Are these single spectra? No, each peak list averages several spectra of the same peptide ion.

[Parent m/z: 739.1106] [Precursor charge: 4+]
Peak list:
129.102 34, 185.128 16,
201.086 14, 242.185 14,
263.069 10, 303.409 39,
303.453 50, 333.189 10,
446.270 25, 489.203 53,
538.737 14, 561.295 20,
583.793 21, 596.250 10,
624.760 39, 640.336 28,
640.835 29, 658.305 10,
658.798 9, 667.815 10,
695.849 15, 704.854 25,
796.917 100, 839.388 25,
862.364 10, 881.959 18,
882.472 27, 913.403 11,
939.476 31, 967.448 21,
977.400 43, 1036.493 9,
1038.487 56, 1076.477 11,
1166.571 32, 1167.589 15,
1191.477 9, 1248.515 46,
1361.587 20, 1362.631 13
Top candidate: M[Oxidation]DNSRELDVDGIIAEIKAQYDDIASR
P(correct): 0.99
Other possibilities: nothing close
Explained intensity: 83%
Peak assignments: 796.917 = y14++, 1038.487 = y9+, 489.203 = b8++, 1248.515 = b11+, 977.400 = b8+, 624.760 = b11++, 1166.571 = y10+, 939.476 = y17++, 640.835 = y11++ M+1, 640.336 = y11++, 882.472 = y16++ M+1, 446.270 = y4+, 704.854 = y12++, 839.388 = y7+, 583.793 = y10++, 967.448 = y8+, 561.295 = y5+, 1361.587 = b12+, 881.959 = y16++, 185.128 = internal IA, 695.849 = y12-H2O++, 1167.589 = y21++, 242.185 = internal IK, 538.737 = b9++, 201.086 = internal AE, 913.403 = b8-CH4SO+, 1076.477 = b9+, 333.189 = y3+, 862.364 = b7+, 263.069 = b2+, 658.305 = y6-H2O+, 596.250 = b10++, 1191.477 = b10+

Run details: The sample was obtained from Escherichia coli. Peptide fragmentation: HCD.